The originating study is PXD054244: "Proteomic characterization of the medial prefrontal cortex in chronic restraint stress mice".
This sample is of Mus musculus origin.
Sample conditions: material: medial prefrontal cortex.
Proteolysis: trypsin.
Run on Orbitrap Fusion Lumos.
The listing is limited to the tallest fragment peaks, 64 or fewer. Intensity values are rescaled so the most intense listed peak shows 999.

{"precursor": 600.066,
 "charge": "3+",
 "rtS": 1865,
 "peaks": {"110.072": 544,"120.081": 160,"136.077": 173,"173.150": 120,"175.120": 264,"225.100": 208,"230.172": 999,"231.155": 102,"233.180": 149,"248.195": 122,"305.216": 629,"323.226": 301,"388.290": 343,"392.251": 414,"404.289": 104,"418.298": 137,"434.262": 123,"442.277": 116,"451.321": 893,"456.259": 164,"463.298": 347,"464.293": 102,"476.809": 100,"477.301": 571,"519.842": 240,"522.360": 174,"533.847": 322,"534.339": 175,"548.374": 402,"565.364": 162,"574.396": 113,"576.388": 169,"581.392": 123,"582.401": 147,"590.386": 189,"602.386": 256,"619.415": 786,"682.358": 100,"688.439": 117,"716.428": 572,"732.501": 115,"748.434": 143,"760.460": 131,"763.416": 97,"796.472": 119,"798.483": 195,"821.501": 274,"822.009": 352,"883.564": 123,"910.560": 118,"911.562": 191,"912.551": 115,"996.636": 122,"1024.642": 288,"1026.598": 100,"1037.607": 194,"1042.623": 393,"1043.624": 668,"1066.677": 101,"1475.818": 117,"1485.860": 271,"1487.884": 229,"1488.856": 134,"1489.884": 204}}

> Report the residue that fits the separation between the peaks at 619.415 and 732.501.
The separation is 113.086, consistent with leucine or isoleucine (L/I) at residue mass 113.084.

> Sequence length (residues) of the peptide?
Number of residues: 8.

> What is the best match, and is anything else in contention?
(tmtpro)-K(tmtpro)SELLPAK(tmtpro) (0.90)

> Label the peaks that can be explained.
* 305.22 = intact tag
* 451.32 = y1
* 477.30 = b3++
* 522.36 = y2
* 533.85 = b4++
* 590.39 = b5++
* 602.39 = y3-NH3
* 619.42 = y3
* 732.50 = y4
* 1066.68 = b4

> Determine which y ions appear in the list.
y1, y2, y3 and y4.

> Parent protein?
Proteasome inhibitor PI31 subunit (Psmf1, Q8BHL8), residues 50 to 57.